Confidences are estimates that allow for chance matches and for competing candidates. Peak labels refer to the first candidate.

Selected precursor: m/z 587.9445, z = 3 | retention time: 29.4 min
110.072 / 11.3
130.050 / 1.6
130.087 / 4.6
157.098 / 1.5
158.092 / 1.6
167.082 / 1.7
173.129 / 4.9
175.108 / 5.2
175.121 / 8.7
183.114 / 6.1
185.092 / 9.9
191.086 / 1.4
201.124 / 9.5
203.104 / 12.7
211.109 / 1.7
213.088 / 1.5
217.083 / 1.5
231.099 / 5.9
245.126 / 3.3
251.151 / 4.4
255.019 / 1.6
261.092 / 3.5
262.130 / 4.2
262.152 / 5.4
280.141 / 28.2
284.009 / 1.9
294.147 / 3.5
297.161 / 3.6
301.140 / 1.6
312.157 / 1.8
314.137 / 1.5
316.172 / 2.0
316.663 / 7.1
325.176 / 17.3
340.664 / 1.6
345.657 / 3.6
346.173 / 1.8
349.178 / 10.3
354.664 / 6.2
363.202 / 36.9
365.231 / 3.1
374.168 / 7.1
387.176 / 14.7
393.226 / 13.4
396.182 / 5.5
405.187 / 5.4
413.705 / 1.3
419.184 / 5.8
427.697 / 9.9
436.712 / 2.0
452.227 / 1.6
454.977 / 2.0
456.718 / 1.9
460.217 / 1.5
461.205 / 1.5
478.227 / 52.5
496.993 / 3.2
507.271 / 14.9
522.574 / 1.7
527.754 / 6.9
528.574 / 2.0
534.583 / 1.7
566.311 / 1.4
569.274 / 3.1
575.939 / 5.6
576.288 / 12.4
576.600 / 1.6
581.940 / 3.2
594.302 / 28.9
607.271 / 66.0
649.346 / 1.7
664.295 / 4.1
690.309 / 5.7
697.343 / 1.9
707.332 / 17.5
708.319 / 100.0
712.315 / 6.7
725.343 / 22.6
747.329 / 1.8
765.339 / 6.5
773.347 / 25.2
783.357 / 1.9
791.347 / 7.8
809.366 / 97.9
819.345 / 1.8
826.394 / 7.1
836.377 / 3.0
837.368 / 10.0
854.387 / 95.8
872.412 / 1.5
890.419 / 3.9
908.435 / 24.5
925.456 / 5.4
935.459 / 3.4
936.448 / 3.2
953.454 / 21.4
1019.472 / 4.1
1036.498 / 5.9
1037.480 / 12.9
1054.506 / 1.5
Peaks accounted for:
- imm H, 110.072
- y1-NH3, 158.092
- int. VT-CO, 173.129
- int. TT-CO, 175.108
- y1, 175.121
- int. VT-H2O, 183.114
- int. TT-H2O, 185.092
- int. VT, 201.124
- int. TT, 203.104
- int. TE-H2O, 213.088
- int. DT, 217.083
- int. TE, 231.099
- y2-NH3, 245.126
- int. HL, 251.151
- int. ME, 261.092
- b3-H2O, 262.130
- y2, 262.152
- b3, 280.141
- y6-H2O++, 345.657
- y3-NH3, 346.173
- y6++, 354.664
- y3, 363.202
- a4, 365.231
- b4, 393.226
- y7-H2O++, 396.182
- y7++, 405.187
- b8-NH3++, 419.184
- b8++, 427.697
- int. HLNS, 452.227
- y4-H2O, 460.217
- y4-NH3, 461.205
- y4, 478.227
- b5, 507.271
- b10++, 527.754
- a6, 566.311
- b11-H2O++, 569.274
- b6-H2O, 576.288
- parent-H2O+++, 581.940
- b6, 594.302
- y5, 607.271
- y6-H2O, 690.309
- b7-H2O, 707.332
- y6, 708.319
- b7, 725.343
- y7, 809.366
- a8, 826.394
- b8-H2O, 836.377
- b8-NH3, 837.368
- b8, 854.387
- y8-H2O, 890.419
- y8, 908.435
- a9, 925.456
- b9, 953.454
- y9-H2O, 1019.472
- b10-H2O, 1036.498
- y9, 1037.480
- b10, 1054.506
Candidate: AAHLNSMEVTTEDTSR
Conf.: very high, 99%
Formula: C70H116N22O29S
Calculated monoisotopic mass: 1760.7999 Da
Intensity explained: 83%
From protein: Uncharacterized protein C11orf24 (C11orf24, Q96F05)
Residues: 71-86
Protein's organism: Homo sapiens
Measured neutral mass: 1760.812 Da
Residues the ladder does not order: A1-H3

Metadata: Sampled organism(s): Homo sapiens. Fragmentation by HCD.